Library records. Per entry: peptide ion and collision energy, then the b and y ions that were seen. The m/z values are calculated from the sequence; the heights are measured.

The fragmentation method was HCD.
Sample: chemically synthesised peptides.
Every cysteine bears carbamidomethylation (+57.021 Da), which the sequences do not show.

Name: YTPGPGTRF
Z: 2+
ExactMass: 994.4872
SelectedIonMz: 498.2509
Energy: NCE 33
mzs: [731.383, 366.195, 634.331, 577.309, 289.158, 265.118, 480.257, 317.669, 166.086, 416.719, 423.235, 832.431]
intensities: [999, 839, 809, 519, 420, 130, 100, 40, 30, 30, 20, 10]
annotation: ["y7", "y7^2", "y6", "y5", "y5^2", "b2", "y4", "y6^2", "y1", "y8^2", "y3", "y8"]

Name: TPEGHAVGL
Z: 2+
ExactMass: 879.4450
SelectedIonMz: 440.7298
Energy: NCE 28
mzs: [390.206, 189.123, 593.268, 297.138, 132.102, 682.352, 692.336, 779.405, 522.231, 199.108, 261.619, 346.672, 375.182, 749.358, 553.309, 288.192, 328.150, 496.288, 359.229]
intensities: [999, 380, 310, 210, 150, 150, 150, 140, 120, 100, 80, 80, 80, 80, 70, 50, 20, 20, 10]
annotation: ["y8^2", "y2", "b6", "b6^2", "y1", "y7", "b7", "y8", "b5", "b2", "b5^2", "b7^2", "b8^2", "b8", "y6", "y3", "b3", "y5", "y4"]

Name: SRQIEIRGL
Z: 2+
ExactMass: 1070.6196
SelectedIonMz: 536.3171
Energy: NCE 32
mzs: [614.326, 458.309, 828.494, 442.259, 700.435, 587.351, 244.140, 727.410, 189.123, 345.224, 485.283, 132.102, 470.770, 372.199, 492.801]
intensities: [999, 829, 539, 470, 460, 330, 250, 230, 160, 160, 110, 100, 90, 70, 60]
annotation: ["b5", "y4", "y7", "b7^2", "y6", "y5", "b2", "b6", "y2", "y3", "b4", "y1", "b8^2", "b3", "y8^2"]

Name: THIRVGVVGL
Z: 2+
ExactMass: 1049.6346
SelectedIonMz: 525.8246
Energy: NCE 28
mzs: [812.535, 763.457, 431.767, 239.114, 382.232, 862.526, 189.123, 460.277, 475.301, 699.451, 919.547, 288.192, 132.102, 332.698, 352.198, 508.299, 664.389, 607.367, 543.350, 387.260, 444.282, 949.594]
intensities: [999, 879, 779, 639, 619, 549, 490, 450, 380, 300, 230, 190, 180, 140, 130, 130, 130, 70, 20, 10, 10, 10]
annotation: ["y8", "b7", "b8^2", "b2", "b7^2", "b8", "y2", "b9^2", "y9^2", "y7", "b9", "y3", "y1", "b6^2", "b3", "b4", "b6", "b5", "y6", "y4", "y5", "y9"]

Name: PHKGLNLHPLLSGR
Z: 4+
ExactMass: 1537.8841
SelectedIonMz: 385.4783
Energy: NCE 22
mzs: [449.256, 432.257, 321.700, 481.284, 319.172, 545.341, 369.886, 554.325, 642.393, 235.119, 497.783, 407.580, 435.598, 503.793, 760.446, 232.140, 299.840, 332.191, 588.846, 390.230, 267.163, 610.867, 652.893]
intensities: [999, 959, 909, 639, 410, 170, 150, 140, 140, 110, 100, 70, 60, 60, 50, 40, 40, 40, 40, 30, 20, 20, 20]
annotation: ["b8^2", "y4", "y6^2", "y13^3", "y3", "y5", "b10^3", "b10^2", "y6", "b2", "b9^2", "b11^3", "y12^3", "y9^2", "b7", "y2", "b8^3", "b9^3", "y11^2", "y7^2", "b5^2", "b11^2", "y12^2"]

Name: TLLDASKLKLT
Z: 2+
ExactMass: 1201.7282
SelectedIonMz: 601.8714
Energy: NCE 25
mzs: [542.342, 215.139, 494.806, 988.604, 875.520, 970.593, 233.150, 760.493, 551.348, 689.456, 328.223, 842.498, 485.800, 443.250, 361.245, 120.066, 438.263, 474.329, 514.287, 729.414, 380.750, 1083.677]
intensities: [999, 919, 799, 789, 549, 390, 220, 210, 180, 180, 160, 160, 140, 120, 90, 60, 50, 50, 50, 40, 20, 20]
annotation: ["b10^2", "b2", "y9^2", "y9", "y8", "b9", "y2", "y7", "y10^2", "y6", "b3", "b8", "b9^2", "b4", "y3", "y1", "y8^2", "y4", "b5", "b7", "y7^2", "b10"]

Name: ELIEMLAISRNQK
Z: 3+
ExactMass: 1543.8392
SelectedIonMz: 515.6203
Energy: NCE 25
mzs: [595.322, 651.864, 530.800, 465.280, 243.134, 408.738, 373.219, 632.347, 708.406, 745.432, 816.469, 316.677]
intensities: [999, 480, 400, 170, 130, 90, 30, 30, 20, 20, 20, 10]
annotation: ["y10^2", "y11^2", "y9^2", "y8^2", "b2", "y7^2", "y6^2", "y5", "y12^2", "y6", "y7", "y5^2"]

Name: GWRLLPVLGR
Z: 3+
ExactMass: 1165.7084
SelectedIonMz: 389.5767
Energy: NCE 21
mzs: [541.346, 271.176, 345.224, 626.377, 362.219, 444.293, 513.293, 313.692, 232.140, 411.753, 822.498, 400.209, 257.150, 173.116, 462.311, 175.119, 244.108, 468.295]
intensities: [999, 719, 629, 529, 400, 240, 190, 140, 120, 80, 70, 50, 40, 30, 30, 20, 10, 10]
annotation: ["y5", "y5^2", "y3", "b5", "b6^2", "y4", "b4", "b5^2", "y2", "b7^2", "b7", "b3", "b4^2", "y3^2", "y8^2", "y1", "b2", "b8^2"]

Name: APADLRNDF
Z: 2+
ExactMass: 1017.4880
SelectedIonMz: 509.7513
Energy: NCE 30
mzs: [474.233, 850.405, 779.368, 664.341, 169.097, 947.458, 551.257, 166.086, 240.134, 355.161, 427.212, 853.416, 281.113]
intensities: [999, 440, 240, 200, 190, 70, 40, 30, 30, 30, 30, 20, 10]
annotation: ["y8^2", "y7", "y6", "y5", "b2", "y8", "y4", "y1", "b3", "b4", "b8^2", "b8", "y2"]

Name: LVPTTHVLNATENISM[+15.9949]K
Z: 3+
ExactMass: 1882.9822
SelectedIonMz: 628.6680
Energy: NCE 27
mzs: [836.422, 213.160, 737.350, 381.180, 838.398, 608.307, 909.435, 1023.478, 649.367, 1136.562, 494.264, 787.896, 325.187, 419.702, 686.848, 885.956, 1235.630]
intensities: [999, 160, 90, 70, 70, 60, 50, 50, 40, 40, 30, 30, 20, 20, 20, 20, 10]
annotation: ["y15^2", "b2", "y6", "y3", "y7", "y5", "y8", "y9", "b6", "y10", "y4", "y14^2", "b6^2", "y7^2", "y12^2", "y16^2", "y11"]